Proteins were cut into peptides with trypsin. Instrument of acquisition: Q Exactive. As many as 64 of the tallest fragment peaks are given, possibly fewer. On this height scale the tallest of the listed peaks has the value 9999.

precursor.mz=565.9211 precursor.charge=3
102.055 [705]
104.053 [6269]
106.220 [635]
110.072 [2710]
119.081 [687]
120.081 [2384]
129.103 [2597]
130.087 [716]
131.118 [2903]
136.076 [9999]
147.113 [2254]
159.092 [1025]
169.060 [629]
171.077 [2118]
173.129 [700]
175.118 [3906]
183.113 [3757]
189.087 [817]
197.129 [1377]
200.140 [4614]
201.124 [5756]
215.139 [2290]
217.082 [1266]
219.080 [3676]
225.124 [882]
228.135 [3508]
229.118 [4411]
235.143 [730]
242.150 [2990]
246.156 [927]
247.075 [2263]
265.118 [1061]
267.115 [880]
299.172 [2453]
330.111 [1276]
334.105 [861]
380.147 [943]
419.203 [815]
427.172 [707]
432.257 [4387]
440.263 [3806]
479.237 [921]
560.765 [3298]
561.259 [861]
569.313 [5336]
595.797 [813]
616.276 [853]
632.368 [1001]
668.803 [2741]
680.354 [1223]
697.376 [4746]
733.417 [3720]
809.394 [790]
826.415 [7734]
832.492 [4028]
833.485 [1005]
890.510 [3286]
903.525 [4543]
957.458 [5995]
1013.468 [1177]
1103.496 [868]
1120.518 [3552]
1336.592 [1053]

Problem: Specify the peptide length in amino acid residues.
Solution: Its length is 14 residues.

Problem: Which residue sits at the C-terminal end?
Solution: R, arginine.

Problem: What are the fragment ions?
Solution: 175.118 y1; 246.156 y2; 432.257 y4; 569.313 y5; 697.376 y6; 826.415 y7; 957.458 y8; 479.237 y8 2+; 1120.518 y9; 560.765 y9 2+; 1336.592 y11; 668.803 y11 2+; 229.118 b2; 680.354 y6-NH3; 809.394 y7-NH3; 1103.496 y9-NH3; 616.276 y10-H2O 2+; 201.124 a2; 189.087 internal-SE-CO; 217.082 internal-SE; 219.080 internal-MS; 247.075 internal-DM; 334.105 internal-DMS; 380.147 internal-SEY; 102.055 E immonium; 104.053 M immonium; 110.072 H immonium; 136.076 Y immonium

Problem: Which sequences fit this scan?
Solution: IDMSEYMEQHSVAR, probability 0.99